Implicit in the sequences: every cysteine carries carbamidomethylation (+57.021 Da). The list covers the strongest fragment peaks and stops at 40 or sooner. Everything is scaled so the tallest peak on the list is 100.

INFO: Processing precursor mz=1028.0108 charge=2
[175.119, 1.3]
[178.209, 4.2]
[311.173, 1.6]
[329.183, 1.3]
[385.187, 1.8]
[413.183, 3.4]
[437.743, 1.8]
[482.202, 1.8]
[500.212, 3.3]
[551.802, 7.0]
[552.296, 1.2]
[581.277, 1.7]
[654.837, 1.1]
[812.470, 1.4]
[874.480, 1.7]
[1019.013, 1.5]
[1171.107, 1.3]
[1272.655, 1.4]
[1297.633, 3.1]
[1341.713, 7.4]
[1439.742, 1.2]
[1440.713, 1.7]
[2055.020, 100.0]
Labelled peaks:
mz,ion
175.119,y1
874.480,y7
551.802,y9²⁺
413.183,b4
500.212,b5
1297.633,y11-NH3
482.202,b5-H2O
581.277,b6-H2O
385.187,a4
1019.013,precursor-H2O²⁺
2055.020,precursor
Best hit: (-17.03)-QPGFSVAAPDLDEVRESVR, high
Precursor mass error: +0.1 ppm; Bond coverage: 5 of 18; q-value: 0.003; Protein's organism: Trichoplusia ni; Observed mass: 2054.007 Da; Residues whose order the peaks leave open: Q1-F4, V6-D10, L11-D12, E13-V18

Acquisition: Species in the dataset: Spodoptera frugiperda and Trichoplusia ni. The proteins underwent trypsin digestion. The software merged each recognised isotope cluster into one peak at charge 1.